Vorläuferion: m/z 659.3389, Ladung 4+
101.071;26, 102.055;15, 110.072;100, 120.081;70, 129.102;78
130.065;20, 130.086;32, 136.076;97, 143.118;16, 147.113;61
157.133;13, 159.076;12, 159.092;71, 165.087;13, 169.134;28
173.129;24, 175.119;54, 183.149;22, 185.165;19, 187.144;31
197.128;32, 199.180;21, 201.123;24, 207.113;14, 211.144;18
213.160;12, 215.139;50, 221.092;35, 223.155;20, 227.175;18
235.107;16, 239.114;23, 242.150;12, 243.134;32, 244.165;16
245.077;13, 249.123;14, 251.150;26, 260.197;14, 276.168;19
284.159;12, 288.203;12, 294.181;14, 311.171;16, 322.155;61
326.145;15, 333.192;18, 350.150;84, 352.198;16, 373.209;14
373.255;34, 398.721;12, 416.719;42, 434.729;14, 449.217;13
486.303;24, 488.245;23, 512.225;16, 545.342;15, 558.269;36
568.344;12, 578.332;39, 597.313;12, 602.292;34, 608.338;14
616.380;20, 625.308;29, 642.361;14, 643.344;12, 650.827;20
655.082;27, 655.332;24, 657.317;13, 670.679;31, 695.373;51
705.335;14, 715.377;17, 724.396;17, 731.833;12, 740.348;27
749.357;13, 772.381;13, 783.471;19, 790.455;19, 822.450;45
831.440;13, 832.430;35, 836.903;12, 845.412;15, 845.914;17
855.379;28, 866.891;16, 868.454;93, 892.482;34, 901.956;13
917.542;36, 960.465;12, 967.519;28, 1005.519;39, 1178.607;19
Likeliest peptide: WSTHIPLDEERDPLLHSFSNLK
How sure: 90%
Modifications: none; Monoisotopic mass: 2633.3238 Da; Precursor error: +1.0 ppm; Intensity explained: 35%; Bond coverage: 9 of 21; Protein's organism: Mus musculus; Precursor neutral mass: 2633.326 Da; Residues whose order the peaks leave open: W1-H4, P6-D12, P13-L14, F18-N20
Peak assignments: 102.055 [Imm-E]; 110.072 [Imm-H]; 120.081 [Imm-F]; 129.102 [y1-H2O]; 130.086 [y1-NH3]; 147.113 [y1]; 159.092 [Imm-W]; 260.197 [y2]; 326.145 [internal STH]; 352.198 [internal THI]; 416.719 [y7^2]; 512.225 [b4]; 578.332 [y10^2]; 597.313 [a5]; 608.338 [y5]; 625.308 [b5]; 655.082 [prec-NH3^4]; 655.332 [prec-NH3^4 isotope]; 670.679 [y17^3]; 695.373 [y6]; 731.833 [b12-NH3^2]; 740.348 [b12^2]; 832.430 [y7]; 836.903 [b14-NH3^2]; 845.412 [b14^2]; 845.914 [b14^2 isotope]; 901.956 [b15^2]; 1005.519 [y17^2]

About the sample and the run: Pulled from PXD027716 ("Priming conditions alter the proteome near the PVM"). The sample under study is from Mus musculus. Sample conditions: strain: T. gondii ME49 expressing GFP and luciferase; material: bone marrow-derived dendritic cells; treatment: Toxoplasma gondii infection; time: 2 h post-infection. Proteins were proteolysed with trypsin. Measured on Q Exactive HF (HCD).